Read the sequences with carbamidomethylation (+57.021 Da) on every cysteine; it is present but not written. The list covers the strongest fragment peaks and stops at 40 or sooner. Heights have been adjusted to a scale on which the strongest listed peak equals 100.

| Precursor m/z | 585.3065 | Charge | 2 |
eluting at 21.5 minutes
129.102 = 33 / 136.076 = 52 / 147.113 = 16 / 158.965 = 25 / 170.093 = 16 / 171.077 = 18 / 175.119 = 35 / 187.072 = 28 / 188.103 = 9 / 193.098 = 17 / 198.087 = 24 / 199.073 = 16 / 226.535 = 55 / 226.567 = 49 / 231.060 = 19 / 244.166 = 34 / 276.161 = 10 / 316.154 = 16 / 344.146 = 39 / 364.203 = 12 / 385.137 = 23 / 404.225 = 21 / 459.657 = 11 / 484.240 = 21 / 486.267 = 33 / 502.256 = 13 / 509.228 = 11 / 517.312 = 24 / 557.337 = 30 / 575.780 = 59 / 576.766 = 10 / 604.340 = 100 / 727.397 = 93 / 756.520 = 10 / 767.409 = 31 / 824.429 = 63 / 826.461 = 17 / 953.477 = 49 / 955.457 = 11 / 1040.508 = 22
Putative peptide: DDLVPKEEPK
Confidence: almost certain
Modifications: none; Mass error: +0.8 ppm; Share of listed intensity explained: 27%; Cleavages seen: 6 of 9; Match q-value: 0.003; Termini: one end was not made by the enzyme; Residues the ladder does not order: P5-K6
Fragment assignments: 129.102 (y1-H2O), 147.113 (y1), 231.060 (b2), 244.166 (y2), 316.154 (a3), 344.146 (b3), 364.203 (y6++), 484.240 (y4-H2O), 502.256 (y4), 727.397 (y6), 826.461 (y7)

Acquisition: Sample: Fomitopsis pinicola. Shotgun proteomics compared the brown-rot fungus Fomitopsis pinicola grown in solid-state culture on pine wood under normoxia (air) and anoxia (nitrogen). The aim was to characterise the molecular changes, including wood-degrading enzymes, induced by each atmosphere. Digestion protease: trypsin. MS used: Orbitrap Exploris 480.